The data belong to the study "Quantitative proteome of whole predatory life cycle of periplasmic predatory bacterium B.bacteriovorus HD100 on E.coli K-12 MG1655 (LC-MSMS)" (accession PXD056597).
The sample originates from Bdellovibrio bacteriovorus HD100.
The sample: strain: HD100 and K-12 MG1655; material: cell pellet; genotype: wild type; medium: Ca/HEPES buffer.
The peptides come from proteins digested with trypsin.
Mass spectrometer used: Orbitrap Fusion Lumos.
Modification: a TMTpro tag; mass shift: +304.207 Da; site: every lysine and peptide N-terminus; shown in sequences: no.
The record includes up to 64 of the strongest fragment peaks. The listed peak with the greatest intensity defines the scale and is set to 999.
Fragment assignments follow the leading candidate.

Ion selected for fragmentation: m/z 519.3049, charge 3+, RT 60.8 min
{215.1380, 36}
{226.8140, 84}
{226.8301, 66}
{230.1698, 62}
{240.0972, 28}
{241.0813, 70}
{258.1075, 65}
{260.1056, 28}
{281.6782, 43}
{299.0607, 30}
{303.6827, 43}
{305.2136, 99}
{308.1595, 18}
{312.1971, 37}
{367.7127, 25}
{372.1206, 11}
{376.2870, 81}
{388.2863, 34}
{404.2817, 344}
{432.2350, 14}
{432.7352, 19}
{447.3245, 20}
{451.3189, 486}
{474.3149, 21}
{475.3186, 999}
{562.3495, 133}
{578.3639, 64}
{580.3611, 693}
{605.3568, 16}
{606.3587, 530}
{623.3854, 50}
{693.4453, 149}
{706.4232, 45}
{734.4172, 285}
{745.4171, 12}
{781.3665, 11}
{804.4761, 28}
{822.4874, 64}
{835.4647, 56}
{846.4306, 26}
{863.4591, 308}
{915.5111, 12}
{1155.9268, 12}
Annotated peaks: 451.3189 (y1+) | 580.3611 (y2+) | 693.4453 (y3+) | 822.4874 (y4+) | 404.2817 (b1+) | 475.3186 (b2+) | 606.3587 (b3+) | 734.4172 (b4+) | 863.4591 (b5+) | 562.3495 (y2-H2O+) | 281.6782 (y2-H2O++) | 804.4761 (y4-H2O+) | 846.4306 (b5-NH3+) | 376.2870 (a1+) | 447.3245 (a2+) | 578.3639 (a3+) | 706.4232 (a4+) | 835.4647 (a5+) | 240.0972 (int. QE-H2O) | 258.1075 (int. QE) | 260.1056 (int. MQ) | 305.2136 (whole tag)
First choice: VAMQEIEK
Certainty: near certain, 99%
Monoisotopic mass: 1554.8937 Da
Precursor mass error: -0.5 ppm
Matched intensity: 87%
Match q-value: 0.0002
Species: Bdellovibrio bacteriovorus
Neutral mass: 1554.893 Da
Order not fixed by the main ion series: none